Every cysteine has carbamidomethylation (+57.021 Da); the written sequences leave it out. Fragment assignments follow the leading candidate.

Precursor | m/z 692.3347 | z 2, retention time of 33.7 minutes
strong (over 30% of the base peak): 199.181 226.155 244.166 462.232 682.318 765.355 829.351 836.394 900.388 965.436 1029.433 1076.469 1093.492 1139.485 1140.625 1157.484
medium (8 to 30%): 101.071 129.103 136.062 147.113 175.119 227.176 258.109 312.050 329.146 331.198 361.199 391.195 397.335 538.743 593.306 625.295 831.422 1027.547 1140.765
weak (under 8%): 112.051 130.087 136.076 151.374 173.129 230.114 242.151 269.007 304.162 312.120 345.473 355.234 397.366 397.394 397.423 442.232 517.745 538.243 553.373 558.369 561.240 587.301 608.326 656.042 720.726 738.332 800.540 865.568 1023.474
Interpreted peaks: 1093.492 [y10-CH4SO] | 682.318 [y6] | 965.436 [y9-CH4SO] | 836.394 [y8-CH4SO] | 199.181 [a2] | 1029.433 [y9] | 900.388 [y8] | 765.355 [y7-CH4SO] | 1139.485 [y10-H2O] | 829.351 [y7] | 1157.484 [y10] | 462.232 [y4] | 175.119 [y1] | 101.071 [Imm-Q] | 625.295 [y5] | 391.195 [y3] | 227.176 [b2] | 329.146 [int(QEA)] | 355.234 [b3] | 304.162 [y2] | 442.232 [int(IQEA)] | 136.076 [Imm-Y]
Best match: LIQEAM(+15.99)GYASER
Reliability: confident
Modifications: oxidation on M6 | Formula: C58H94N16O21S | Error: +3.5 ppm | Matched intensity: 63% | Bonds covered: 10 of 11 | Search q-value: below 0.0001

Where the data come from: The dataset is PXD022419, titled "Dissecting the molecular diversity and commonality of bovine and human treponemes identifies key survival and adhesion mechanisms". The protease used was trypsin. Instrument: Q Exactive.